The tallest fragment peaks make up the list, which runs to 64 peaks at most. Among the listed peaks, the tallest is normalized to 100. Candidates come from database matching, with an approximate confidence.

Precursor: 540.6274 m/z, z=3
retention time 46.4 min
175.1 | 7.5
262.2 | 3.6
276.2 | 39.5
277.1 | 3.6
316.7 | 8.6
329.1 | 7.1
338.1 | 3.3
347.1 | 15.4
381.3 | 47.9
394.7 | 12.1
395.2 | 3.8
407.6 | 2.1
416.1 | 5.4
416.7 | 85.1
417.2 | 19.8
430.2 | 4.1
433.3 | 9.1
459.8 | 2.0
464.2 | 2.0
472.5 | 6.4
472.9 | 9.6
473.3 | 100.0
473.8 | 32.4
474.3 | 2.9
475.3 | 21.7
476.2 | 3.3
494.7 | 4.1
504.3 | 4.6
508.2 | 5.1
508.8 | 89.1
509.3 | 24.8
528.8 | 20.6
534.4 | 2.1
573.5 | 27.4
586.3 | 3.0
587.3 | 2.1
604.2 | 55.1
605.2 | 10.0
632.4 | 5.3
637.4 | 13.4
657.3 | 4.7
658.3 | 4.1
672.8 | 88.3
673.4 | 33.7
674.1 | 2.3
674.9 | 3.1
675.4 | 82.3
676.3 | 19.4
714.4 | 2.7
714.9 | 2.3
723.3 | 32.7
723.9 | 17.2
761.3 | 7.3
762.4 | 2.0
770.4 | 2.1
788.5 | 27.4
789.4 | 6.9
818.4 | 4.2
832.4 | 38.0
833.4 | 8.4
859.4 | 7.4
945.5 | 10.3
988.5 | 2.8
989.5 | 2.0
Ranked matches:
1. (tmtpro)-QAQEAIAEQATR - almost certain, 99%
PTMs: a TMTpro tag on the N-terminus | Chemical formula: C61[13C]7H115N19[15N]2O24 | Calculated mass: 1618.8599 Da | Error: +0.3 ppm | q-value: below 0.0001 | Protein: Small ribosomal subunit protein uS2 (rpsB, A0A291QG86) | Precursor neutral mass: 1618.860 Da
Peak labels: y1 175.1, y2 276.2, b3^2 316.7, y6^2 338.1, y3 347.1, b4^2 381.3, y7^2 394.7, y8^2 430.2, b1 433.3, b6^2 473.3, y4 475.3, y4 iso1 476.2, y9^2 494.7, b2 504.3, b7^2 508.8, b8^2 573.5, y5-H2O 586.3, y5 604.2, y5 iso1 605.2, b3 632.4, b9^2 637.4, y6-H2O 657.3, b10^2 672.8, y6 675.4, y6 iso1 676.3, b11-H2O^2 714.4, b11^2 723.3, b4 761.3, b4 iso1 762.4, y7-H2O 770.4, y7 788.5, y7 iso1 789.4, b5 832.4, b5 iso1 833.4, y8 859.4, b6 945.5, y9 988.5, y9 iso1 989.5

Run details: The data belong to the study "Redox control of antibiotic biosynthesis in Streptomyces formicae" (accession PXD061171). The sample was prepared from Streptomyces formicae. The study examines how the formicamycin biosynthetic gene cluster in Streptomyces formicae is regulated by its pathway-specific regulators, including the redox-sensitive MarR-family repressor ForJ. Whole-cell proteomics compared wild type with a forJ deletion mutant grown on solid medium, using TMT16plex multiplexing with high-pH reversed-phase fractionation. The sample: material: whole-cell biomass; medium: SFM agar; time: 5 days growth. The proteins were cleaved with trypsin. MS/MS on Orbitrap Eclipse, fragmentation by CID. Low-resolution MS/MS; allow 0.5 m/z on fragment masses.